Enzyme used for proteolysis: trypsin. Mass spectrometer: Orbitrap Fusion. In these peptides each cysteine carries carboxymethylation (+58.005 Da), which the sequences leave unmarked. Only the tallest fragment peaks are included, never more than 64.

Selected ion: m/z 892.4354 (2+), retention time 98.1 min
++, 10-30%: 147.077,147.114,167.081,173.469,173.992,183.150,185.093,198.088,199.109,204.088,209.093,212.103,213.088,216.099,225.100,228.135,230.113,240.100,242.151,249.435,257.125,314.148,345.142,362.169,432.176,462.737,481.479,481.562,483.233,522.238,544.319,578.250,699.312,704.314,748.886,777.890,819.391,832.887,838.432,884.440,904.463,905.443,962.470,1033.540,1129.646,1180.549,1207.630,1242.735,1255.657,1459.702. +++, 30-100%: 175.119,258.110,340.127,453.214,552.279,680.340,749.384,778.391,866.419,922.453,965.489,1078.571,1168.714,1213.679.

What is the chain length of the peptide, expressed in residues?
The peptide has 15 residues.

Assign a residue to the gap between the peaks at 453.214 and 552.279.
Here the gap is 99.065, a match for valine (V) with its residue mass of 99.068.

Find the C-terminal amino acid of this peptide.
It is glutamine (Q).

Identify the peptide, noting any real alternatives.
SHDIVQWVLQTDSQQ
Assignment confidence: very strong, 99%
Other contenders: -

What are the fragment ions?
147.08 y1, 225.10 b2, 257.13 y2-H2O, 258.11 y2-NH3, 340.13 b3, 345.14 y3-NH3, 362.17 y3, 432.18 internal QTDS, 453.21 b4, 552.28 b5, 578.25 y5, 680.34 b6, 819.39 y7, 866.42 b7, 965.49 b8, 1078.57 b9

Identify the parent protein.
Leucine rich repeat containing 59 (LRRC59, A0A8D0IQK9), residues 338 to 352; it is shared, with other genes numbering 3.